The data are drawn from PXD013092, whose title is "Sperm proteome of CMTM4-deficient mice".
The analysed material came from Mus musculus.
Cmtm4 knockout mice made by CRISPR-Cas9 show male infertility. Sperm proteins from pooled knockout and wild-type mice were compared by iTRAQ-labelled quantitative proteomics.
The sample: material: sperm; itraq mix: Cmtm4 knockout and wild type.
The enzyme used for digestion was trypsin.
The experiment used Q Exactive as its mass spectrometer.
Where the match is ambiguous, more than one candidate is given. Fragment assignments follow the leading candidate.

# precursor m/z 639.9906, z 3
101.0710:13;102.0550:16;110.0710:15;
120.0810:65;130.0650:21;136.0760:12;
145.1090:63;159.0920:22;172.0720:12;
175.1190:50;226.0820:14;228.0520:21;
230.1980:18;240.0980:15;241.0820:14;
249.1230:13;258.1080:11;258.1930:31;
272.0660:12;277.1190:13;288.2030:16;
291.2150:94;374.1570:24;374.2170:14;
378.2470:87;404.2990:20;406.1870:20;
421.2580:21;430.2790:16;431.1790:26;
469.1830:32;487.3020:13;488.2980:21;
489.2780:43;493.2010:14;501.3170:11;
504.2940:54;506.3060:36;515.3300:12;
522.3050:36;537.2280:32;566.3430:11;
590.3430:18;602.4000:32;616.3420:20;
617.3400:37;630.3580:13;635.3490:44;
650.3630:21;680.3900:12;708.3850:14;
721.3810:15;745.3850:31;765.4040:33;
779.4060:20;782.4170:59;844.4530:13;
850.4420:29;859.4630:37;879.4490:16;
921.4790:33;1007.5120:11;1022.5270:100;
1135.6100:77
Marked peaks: y1 = 291.22 | y2 = 378.25 | imm(F) = 120.08 | whole tag = 145.11 | y5 = 782.42 | b3-H2O = 504.29 | y4 = 635.35 | y3-NH3 = 489.28 | y4-H2O = 617.34 | y3 = 506.31 | b3 = 522.31 | b5 = 765.40 | b1 = 258.19 | imm(W) = 159.09 | y3-H2O = 488.30 | b2 = 421.26 | a1 = 230.20 | imm(E) = 102.06 | b6 = 879.45 | int(QE-H2O) = 240.10 | b4 = 708.39 | imm(Q) = 101.07 | int(EF-CO) = 249.12 | int(EF) = 277.12 | int(GN) = 172.07 | imm(Y) = 136.08 | a4 = 680.39 | int(QE) = 258.11 | b7 = 1007.51
ID: (+144.10)-IYTWGNQEFEQSK(+144.10)
Posterior probability: 0.99
PTMs: an iTRAQ 4-plex tag on the N-terminus and an iTRAQ 4-plex tag on K13; Molecular formula: C82[13C]6H128N20[15N]2O26; Error: -0.6 ppm; Share of listed intensity explained: 52%; Cleavages seen: 12 of 12; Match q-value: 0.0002; From protein: Cytochrome b-c1 complex subunit 8 (Uqcrq, Q9CQ69); Residues: 59-71; Taxon: Mus musculus; Observed mass: 1916.950 Da; Peptide ends: one end was not made by the enzyme